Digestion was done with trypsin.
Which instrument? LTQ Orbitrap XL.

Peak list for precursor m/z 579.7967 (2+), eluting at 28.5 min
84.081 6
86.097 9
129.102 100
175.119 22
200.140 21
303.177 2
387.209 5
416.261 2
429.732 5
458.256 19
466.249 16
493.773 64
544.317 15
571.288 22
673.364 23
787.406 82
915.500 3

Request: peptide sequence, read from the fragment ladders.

With a charge of 2+, the precursor at m/z 579.7967 amounts to 1157.579 Da as a neutral molecule.

y series from the C-terminal end, starting value H2O + H+ (19.018):
y1 175.119: +156.101 = R
y2 303.177: +128.058 = Q
y3 416.261: +113.084 = L/I
y4 544.317: +128.056 = Q
y5 673.364: +129.047 = E
y6 787.406: +114.042 = N
y7 915.500: +128.094 = K
From the end of the y ladder to the whole peptide (MH+): 243.09 = a gap that may be D + Q, or E + N, or G + W (this step gives no order)

Partial sequence: {243.09}KNEQLQR. Any L could be I.

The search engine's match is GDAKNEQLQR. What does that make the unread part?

243.09: GDA, 243.086 by calculation
Total: 1157.579 Da calculated, 1157.579 Da from the precursor.

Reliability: 99%
Peak annotations: 84.081 imm(K-NH3) | 86.097 imm(L/I) | 175.119 y1 | 200.140 int AK | 303.177 y2 | 416.261 y3 | 458.256 y7^2+ | 493.773 y8^2+ | 544.317 y4 | 571.288 precursor-NH3^2+ | 673.364 y5 | 787.406 y6 | 915.500 y7